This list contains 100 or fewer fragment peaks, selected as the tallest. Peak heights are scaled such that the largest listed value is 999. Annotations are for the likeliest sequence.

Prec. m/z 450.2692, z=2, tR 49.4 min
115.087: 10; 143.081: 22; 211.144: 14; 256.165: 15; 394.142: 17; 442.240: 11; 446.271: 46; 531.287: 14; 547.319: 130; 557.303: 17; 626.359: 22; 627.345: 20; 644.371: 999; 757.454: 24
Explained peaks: 446.27 (y(4)), 547.32 (y(5) +T), 644.37 (y(6) +P), 757.45 (y(7) +I), 143.08 (b(2) +AA), 256.17 (b(3) +I), 626.36 (y(6)-H2O), 627.35 (y(6)-NH3), 115.09 (a(2)), 211.14 (int IP), 442.24 (int PTSR)
Best match: AAIPTSRAL
Posterior probability: 99%
Modified residues: none; Mass error: +0.3 ppm; Backbone bonds with an ion: 4 of 8; Protein match: Uncharacterized protein encoded by LINC01551 (LINC01551, Q86U37); Location: 10-18; Organism: Homo sapiens

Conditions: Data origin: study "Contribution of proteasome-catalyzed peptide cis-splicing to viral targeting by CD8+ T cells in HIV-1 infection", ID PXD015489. Organism: Homo sapiens. The sample: strain: CD4.221 HLA-C*03:03 transfectant; material: B cell line cells; treatment: HIV-1 NL4-3 infection; extract: HLA class I-bound peptides (W6/32 immunoprecipitation). No protease step here; the peptides were measured undigested. Instrument | Orbitrap Fusion Lumos.